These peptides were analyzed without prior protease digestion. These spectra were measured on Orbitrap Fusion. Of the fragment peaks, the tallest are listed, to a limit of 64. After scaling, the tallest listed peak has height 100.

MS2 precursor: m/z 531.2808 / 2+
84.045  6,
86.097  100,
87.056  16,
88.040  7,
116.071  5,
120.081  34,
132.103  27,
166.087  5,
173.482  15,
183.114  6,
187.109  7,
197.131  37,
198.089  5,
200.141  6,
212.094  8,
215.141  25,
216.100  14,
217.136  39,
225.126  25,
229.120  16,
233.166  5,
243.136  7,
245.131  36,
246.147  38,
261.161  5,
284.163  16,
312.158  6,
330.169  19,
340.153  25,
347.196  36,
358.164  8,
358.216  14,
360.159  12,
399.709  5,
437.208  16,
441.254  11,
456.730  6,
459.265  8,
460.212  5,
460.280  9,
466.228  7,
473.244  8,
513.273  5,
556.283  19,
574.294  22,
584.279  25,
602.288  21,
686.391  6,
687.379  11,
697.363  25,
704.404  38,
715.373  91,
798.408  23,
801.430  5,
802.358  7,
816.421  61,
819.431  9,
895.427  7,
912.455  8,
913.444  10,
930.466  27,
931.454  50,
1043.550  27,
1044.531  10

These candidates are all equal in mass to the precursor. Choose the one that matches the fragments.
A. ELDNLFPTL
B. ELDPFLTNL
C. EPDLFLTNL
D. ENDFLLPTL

B, peptide ELDPFLTNL.

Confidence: very high
Assignments: y1 = 132.10; y2 = 246.15; y3 = 347.20; y4 = 460.28; y6 = 704.40; y7 = 819.43; b2 = 243.14; b3 = 358.16; b5 = 602.29; b6 = 715.37; b7 = 816.42; b8 = 930.47; y2-NH3 = 229.12; y6-H2O = 686.39; y6-NH3 = 687.38; b2-H2O = 225.13; b3-H2O = 340.15; b4-H2O = 437.21; b5-H2O = 584.28; b6-H2O = 697.36; b7-H2O = 798.41; b8-H2O = 912.46; b8-NH3 = 913.44; a2 = 215.14; a3 = 330.17; a5 = 574.29; internal TN-H2O = 198.09; internal TN = 216.10; internal PF-CO = 217.14; internal FL-CO = 233.17; internal PF = 245.13; internal FL = 261.16; internal PFL = 358.22; internal DPF = 360.16; internal PFLT = 459.27; internal LDPF = 473.24; E-H2O immonium = 84.05; L/I immonium = 86.10; N immonium = 87.06; D immonium = 88.04; F immonium = 120.08